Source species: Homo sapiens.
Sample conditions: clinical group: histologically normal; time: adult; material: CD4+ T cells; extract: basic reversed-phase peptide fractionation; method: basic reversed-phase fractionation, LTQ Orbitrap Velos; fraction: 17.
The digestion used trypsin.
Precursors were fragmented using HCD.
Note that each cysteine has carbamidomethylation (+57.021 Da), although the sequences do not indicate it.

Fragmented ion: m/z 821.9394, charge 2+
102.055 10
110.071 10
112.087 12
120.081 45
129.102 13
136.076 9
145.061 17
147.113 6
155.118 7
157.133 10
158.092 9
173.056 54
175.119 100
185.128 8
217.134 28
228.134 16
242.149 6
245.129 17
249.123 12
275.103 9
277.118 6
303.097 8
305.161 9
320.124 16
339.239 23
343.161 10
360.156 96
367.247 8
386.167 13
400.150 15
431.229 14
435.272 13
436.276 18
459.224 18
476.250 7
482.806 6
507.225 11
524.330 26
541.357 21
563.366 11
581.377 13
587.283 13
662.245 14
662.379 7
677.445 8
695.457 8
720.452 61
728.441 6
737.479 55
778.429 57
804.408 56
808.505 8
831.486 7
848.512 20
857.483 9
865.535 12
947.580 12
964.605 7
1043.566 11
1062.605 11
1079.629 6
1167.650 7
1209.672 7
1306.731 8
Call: (carb)-EFPFDVQPVPLRR [99%]
Theoretical neutral mass: 1641.8627 Da
Precursor error: +0.9 ppm
Bonds covered: 8 of 12
Protein match: Axin interactor, dorsalization-associated protein (AIDA, Q96BJ3)
Residues: 107-119
Protein's organism: Homo sapiens
Fragment matches:
175.119 y1
360.156 internal-PFD
720.452 y6-NH3
737.479 y6
173.056 b1
120.081 Imm-F
217.134 internal-FP-CO
524.330 y4-NH3
541.357 y4
848.512 y7-NH3
459.224 internal-PFDV
245.129 internal-FP
145.061 a1
320.124 b2
228.134 internal-VQ
587.283 internal-PFDVQ
112.087 Imm-R-NH3
947.580 y8-NH3
865.535 y7
563.366 internal-PVPLR
507.225 internal-FPFD
1062.605 y9-NH3
343.161 internal-DVQ
102.055 Imm-E
158.092 y1-NH3
1306.731 y11-NH3
367.247 internal-PLR
1209.672 y10-NH3
964.605 y8
662.379 y11²⁺
482.806 y8²⁺
1079.629 y9